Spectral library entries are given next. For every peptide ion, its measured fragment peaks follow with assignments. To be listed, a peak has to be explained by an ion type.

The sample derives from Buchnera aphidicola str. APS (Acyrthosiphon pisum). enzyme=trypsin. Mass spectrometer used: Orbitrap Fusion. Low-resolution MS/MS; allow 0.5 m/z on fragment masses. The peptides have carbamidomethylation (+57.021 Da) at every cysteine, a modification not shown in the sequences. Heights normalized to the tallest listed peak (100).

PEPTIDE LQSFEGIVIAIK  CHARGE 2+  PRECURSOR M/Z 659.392
pk 120.06 29 = F immonium
pk 129.18 23 = y1-H2O
pk 147.10 27 = y1
pk 214.28 14 = a2
pk 225.13 29 = b2-NH3
pk 242.14 64 = b2
pk 260.24 24 = y2
pk 311.14 13 = b3-H2O
pk 329.25 21 = b3
pk 331.28 28 = y3
pk 444.34 29 = y4
pk 543.41 14 = y5
pk 593.92 14 = y11-H2O(2+)
pk 713.56 34 = y7
pk 714.54 11 = y7 13C
pk 842.54 33 = y8
pk 843.45 13 = y8 13C
pk 989.73 26 = y9
pk 1076.71 100 = y10
pk 1077.69 36 = y10 13C
Confidence in the match: 99%

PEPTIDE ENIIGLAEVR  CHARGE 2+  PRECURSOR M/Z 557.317
pk 175.16 11 = y1
pk 216.07 5 = a2
pk 226.09 23 = b2-H2O
pk 244.10 57 = b2
pk 274.10 14 = y2
pk 294.10 10 = y5(2+)
pk 339.16 15 = b3-H2O
pk 357.16 20 = b3
pk 358.05 5 = b3 13C
pk 403.33 5 = y3
pk 474.25 21 = y4
pk 587.32 15 = y5
pk 644.40 100 = y6
pk 645.37 32 = y6 13C
pk 757.47 65 = y7
pk 758.49 9 = y7 13C
pk 870.63 12 = y8
Confidence in the match: 99%